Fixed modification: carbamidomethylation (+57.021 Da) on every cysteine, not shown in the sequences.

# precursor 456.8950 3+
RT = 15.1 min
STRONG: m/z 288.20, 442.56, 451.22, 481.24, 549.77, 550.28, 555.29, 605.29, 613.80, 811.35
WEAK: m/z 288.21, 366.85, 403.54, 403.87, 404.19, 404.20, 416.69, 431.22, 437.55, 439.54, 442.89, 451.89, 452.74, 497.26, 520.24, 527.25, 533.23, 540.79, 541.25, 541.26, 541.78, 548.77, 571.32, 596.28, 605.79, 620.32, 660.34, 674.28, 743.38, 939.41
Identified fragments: y9^2+ iso1 = 550.28; y8^2+ = 481.24; y9^2+ = 549.77; prec-17^3+ = 451.22; y10^2+ = 613.80; y10-17^2+ = 605.29; y2 = 288.20; y9-17^2+ = 541.26; y9^3+ = 366.85; y6-17 = 743.38
Candidate: (+43.01)-VQHSNSNRDLR
ID confidence: 0.30
Neutral mass: 1367.663 Da

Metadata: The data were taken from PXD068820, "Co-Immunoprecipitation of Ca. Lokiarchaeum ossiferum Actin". Source organism: Candidatus Lokiarchaeum ossiferum. Experimental condition: material: formaldehyde-crosslinked cell lysate; treatment: anti-Lokiactin antibody pull-down; extract: immunoprecipitation, on-bead digest. The peptides come from proteins digested with trypsin. Mass spectrometer: timsTOF HT.